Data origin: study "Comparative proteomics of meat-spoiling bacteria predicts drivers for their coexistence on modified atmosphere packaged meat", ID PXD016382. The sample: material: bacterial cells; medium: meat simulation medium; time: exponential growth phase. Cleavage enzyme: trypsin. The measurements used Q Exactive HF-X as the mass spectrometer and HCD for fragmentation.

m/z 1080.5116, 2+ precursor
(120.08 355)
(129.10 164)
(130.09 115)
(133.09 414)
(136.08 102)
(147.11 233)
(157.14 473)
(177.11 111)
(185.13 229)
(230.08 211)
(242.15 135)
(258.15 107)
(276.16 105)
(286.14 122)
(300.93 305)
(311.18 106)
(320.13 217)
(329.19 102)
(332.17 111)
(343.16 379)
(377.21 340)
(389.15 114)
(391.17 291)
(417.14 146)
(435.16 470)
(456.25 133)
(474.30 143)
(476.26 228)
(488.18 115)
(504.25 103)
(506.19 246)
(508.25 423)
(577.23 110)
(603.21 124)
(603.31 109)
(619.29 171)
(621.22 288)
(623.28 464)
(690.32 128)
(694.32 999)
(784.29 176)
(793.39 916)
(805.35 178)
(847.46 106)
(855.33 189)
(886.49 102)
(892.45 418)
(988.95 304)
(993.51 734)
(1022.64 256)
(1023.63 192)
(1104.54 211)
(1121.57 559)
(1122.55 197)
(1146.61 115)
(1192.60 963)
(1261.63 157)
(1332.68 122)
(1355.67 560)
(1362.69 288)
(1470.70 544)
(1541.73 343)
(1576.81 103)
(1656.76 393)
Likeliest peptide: ALN[+0.9840]GFDADYAQTVVADMTEK [0.95]
PTMs: deamidation on N3
Formula: C93H142N22O35S
Share of listed intensity explained: 67%
Cleavages seen: 16 of 19
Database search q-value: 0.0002
Measured neutral mass: 2159.009 Da
Assignments: 120.08 imm F, 129.10 y1-H2O, 130.09 y1-NH3, 136.08 imm Y, 147.11 y1, 157.14 a2, 185.13 b2, 258.15 y2-H2O, 276.16 y2, 286.14 int LN[+0.9840]G, 311.18 int QTV-H2O, 320.13 int N[+0.9840]GF, 329.19 int QTV, 377.21 y3, 391.17 int GFDA, 435.16 int N[+0.9840]GFD, 476.26 a5, 504.25 b5, 508.25 y4, 623.28 y5, 690.32 b7, 694.32 y6, 793.39 y7, 805.35 b8, 892.45 y8, 993.51 y9, 1104.54 y10-NH3, 1121.57 y10, 1192.60 y11, 1355.67 y12, 1470.70 y13, 1541.73 y14, 1656.76 y15